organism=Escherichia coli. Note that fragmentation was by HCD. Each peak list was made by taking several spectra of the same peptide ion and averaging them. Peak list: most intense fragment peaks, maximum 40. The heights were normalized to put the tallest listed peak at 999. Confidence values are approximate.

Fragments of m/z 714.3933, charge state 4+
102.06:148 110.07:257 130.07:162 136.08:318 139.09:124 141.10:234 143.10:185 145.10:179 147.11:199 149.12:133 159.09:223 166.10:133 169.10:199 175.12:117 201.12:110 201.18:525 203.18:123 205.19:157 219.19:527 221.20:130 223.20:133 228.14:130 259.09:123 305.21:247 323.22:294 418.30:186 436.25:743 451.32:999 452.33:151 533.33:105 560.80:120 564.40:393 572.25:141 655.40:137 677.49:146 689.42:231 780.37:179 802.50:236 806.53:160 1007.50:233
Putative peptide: [+304.2054]-MPSC[+57.0215]INIISGPSSTADIELIK[+304.2054]
Chance of being right: 90%
Calculated mass: 2853.5441 Da | Intensity explained: 38% | From protein: Uncharacterized protein YkgG (ykgG, P77433) | Residues whose order the peaks leave open: P2-C4, I5-N6, I7-I17
Ion assignments:
y1 +K[+304.2054]: 451.32
y2 +I: 564.40
y3 +L: 677.49
y4 +E: 806.53
b1 +[+304.2054]-M: 436.25
b4 +PSC[+57.0215]: 780.37
b6 +IN: 1007.50
PSC[+57.0215]IN internal: 572.25
imm(E): 102.06
cleaved tag: 305.21
y1 M+1: 452.33